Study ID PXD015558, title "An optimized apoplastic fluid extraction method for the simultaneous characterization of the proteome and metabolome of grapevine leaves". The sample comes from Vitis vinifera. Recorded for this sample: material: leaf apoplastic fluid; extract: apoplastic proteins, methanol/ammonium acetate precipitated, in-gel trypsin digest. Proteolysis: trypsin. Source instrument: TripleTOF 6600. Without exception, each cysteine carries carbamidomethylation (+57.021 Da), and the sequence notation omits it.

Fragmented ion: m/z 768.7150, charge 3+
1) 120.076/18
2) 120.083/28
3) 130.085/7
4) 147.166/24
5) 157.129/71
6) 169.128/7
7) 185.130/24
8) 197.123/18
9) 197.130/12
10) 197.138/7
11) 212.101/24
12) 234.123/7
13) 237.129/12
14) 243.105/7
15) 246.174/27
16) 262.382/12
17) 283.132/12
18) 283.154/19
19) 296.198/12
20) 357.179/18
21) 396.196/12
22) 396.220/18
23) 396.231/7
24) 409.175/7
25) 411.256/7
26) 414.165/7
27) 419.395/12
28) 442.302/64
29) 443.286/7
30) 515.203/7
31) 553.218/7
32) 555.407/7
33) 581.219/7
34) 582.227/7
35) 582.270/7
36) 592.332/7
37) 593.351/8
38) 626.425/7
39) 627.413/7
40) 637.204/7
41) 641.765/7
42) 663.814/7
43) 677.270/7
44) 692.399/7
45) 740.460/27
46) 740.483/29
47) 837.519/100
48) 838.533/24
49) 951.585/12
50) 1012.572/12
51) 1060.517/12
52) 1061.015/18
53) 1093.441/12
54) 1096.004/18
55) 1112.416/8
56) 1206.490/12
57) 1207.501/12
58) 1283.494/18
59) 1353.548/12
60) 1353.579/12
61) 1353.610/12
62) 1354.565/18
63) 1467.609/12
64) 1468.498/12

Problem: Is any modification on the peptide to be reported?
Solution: None to report.

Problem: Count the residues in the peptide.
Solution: Peptide length = 22 residues.

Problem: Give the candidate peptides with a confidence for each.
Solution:
1) IAGDVGDHPDDNFNPNALPVVK, very high

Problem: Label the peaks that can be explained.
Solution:
* 246.174 = y2
* 442.302 = y4
* 555.407 = y5
* 626.425 = y6
* 740.460 = y7
* 837.519 = y8
* 951.585 = y9
* 1060.517 = y20++
* 1096.004 = y21++
* 185.130 = b2
* 357.179 = b4
* 1206.490 = b12
* 1353.579 = b13
* 677.270 = b13++
* 1467.609 = b14
* 130.085 = y1-NH3
* 157.129 = a2
* 197.130 = internal PV
* 212.101 = internal NP
* 296.198 = internal PVV
* 396.220 = internal PNAL
* 120.083 = imm(F)
* 838.533 = y8 13C
* 1061.015 = y20++ 13C
* 1207.501 = b12 13C
* 1354.565 = b13 13C